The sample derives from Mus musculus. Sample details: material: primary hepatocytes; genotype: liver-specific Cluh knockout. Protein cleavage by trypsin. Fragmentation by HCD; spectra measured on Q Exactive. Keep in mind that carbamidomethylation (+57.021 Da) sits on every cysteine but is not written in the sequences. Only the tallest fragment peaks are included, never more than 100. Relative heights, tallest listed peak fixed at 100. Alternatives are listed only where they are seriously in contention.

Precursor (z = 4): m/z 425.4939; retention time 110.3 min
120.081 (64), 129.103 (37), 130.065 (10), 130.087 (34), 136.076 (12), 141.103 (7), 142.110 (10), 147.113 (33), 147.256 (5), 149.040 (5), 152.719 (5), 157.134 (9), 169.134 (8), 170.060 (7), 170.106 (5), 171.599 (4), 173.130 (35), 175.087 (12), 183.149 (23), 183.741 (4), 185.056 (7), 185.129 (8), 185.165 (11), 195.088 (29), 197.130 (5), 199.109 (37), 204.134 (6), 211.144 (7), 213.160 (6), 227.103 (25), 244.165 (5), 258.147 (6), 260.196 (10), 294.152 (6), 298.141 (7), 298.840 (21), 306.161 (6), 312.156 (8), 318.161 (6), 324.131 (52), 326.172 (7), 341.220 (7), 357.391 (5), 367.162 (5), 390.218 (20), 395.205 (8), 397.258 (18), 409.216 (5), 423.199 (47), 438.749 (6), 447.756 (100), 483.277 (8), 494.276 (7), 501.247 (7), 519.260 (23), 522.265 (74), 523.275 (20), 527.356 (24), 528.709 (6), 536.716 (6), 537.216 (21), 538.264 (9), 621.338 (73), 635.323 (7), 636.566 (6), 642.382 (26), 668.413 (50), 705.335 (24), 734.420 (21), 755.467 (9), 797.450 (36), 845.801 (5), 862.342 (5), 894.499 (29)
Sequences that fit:
* GHEVVVIAPEASIHIK	99%
Modified residues: none; Explained intensity: 62%; Bonds covered: 12 of 15; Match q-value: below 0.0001; Measured neutral mass: 1697.946 Da
Annotated peaks:
- 129.103: y1-H2O
- 130.087: y1-NH3
- 147.113: y1
- 157.134: int IA-CO
- 185.129: int IA
- 185.165: int VI-CO
- 195.088: b2
- 199.109: int PE-CO
- 213.160: int VI
- 227.103: int PE
- 260.196: y2
- 298.141: int APE
- 298.840: y8+++
- 324.131: b3
- 390.218: y7-H2O++
- 395.205: a4
- 397.258: y3
- 423.199: b4
- 438.749: y8-H2O++
- 447.756: y8++
- 483.277: y9++
- 494.276: a5
- 522.265: b5
- 621.338: b6
- 668.413: y6
- 734.420: b7
- 797.450: y7
- 894.499: y8